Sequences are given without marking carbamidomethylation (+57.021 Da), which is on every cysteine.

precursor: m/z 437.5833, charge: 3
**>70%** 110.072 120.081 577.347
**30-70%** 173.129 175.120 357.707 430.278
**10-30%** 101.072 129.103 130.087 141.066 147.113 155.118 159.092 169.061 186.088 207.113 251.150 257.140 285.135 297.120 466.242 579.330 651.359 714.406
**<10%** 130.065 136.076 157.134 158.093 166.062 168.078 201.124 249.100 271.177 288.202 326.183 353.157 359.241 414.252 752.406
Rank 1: QGQGLLHFAALR [0.99]
PTMs: none | Formula: C59H95N19O15 | Theoretical neutral mass: 1309.7255 Da | Mass error: +2.0 ppm | Share of listed intensity explained: 74% | Cleavages seen: 8 of 11 | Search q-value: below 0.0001 | Source protein: DNA mismatch repair protein HSM3 N-terminal domain-containing protein (NCU07657, Q7SAX5) | Protein positions: 347-358 | Organism: Neurospora crassa | Precursor neutral mass: 1309.728 Da
Annotated peaks:
110.07,immonium H
577.35,y5
120.08,immonium F
430.28,y4
175.12,y1
357.71,y6 2+
714.41,y6
169.06,b2-NH3
466.24,b5-H2O
101.07,a1
251.15,int. LH
579.33,b6-H2O
297.12,b3-NH3
186.09,b2
257.14,int. HF-CO
285.14,int. HF
353.16,b4-H2O
359.24,y3
158.09,a2
271.18,y2-NH3
288.20,y2
168.08,b2-H2O
414.25,y7 2+

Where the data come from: Species sampled: Neurospora crassa. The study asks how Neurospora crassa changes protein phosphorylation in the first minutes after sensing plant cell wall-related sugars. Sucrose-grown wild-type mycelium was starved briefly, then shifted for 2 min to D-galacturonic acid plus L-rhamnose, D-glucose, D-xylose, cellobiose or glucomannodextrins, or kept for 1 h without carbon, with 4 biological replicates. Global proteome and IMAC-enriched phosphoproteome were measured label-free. Sample details: strain: FGSC 2489; genotype: wild type; medium: Vogel's salts, pre-grown on 2% sucrose; treatment: D-xylose; dose: 2 mM; time: 2 minute. Digestion protease: trypsin. Spectra were acquired on Q Exactive.